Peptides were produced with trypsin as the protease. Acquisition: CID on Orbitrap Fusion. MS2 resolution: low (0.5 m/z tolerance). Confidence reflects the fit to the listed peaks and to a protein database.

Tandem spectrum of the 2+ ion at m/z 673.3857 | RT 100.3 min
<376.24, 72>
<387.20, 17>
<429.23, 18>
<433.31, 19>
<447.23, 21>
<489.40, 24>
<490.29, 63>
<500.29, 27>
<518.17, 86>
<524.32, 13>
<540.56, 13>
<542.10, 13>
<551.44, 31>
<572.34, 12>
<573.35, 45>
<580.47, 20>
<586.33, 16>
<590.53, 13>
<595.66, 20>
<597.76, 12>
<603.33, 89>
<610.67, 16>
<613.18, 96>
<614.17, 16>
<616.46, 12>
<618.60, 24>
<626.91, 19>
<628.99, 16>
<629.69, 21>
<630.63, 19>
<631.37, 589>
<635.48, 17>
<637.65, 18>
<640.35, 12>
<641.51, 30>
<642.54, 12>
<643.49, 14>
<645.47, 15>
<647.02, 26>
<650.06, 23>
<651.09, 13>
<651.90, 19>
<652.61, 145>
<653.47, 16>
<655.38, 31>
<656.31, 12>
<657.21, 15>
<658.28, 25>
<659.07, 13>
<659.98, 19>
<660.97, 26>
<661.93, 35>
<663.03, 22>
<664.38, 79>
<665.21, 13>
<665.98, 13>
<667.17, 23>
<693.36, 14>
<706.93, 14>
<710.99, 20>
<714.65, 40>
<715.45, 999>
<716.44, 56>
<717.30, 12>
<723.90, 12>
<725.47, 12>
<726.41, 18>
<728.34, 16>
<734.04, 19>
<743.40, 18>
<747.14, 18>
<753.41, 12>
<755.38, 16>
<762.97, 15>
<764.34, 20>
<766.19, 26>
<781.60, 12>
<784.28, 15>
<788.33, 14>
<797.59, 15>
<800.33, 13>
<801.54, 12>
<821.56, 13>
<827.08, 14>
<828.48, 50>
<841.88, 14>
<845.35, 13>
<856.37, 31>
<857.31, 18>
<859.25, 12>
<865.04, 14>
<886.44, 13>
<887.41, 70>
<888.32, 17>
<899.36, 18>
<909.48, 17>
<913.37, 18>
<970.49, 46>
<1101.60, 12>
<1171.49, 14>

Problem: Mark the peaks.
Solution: y4 (715.45), b6 (631.37), b6-18 (613.18), a6 (603.33), b5 (518.17), parent-18^2 (664.38), y1 (376.24), a5 (490.29), y4+i (716.44), y5 (828.48), b9 (970.49), y8^2 (551.44), b5-18 (500.29), y2 (489.40), b4 (447.23), b6-18+i (614.17)

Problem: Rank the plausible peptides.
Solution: MISDAIPELK[TMT6plex] (0.99)

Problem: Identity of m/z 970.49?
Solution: At m/z 970.49 the ion is b9, which denotes the first 9 residues (MISDAIPEL), charge 1+.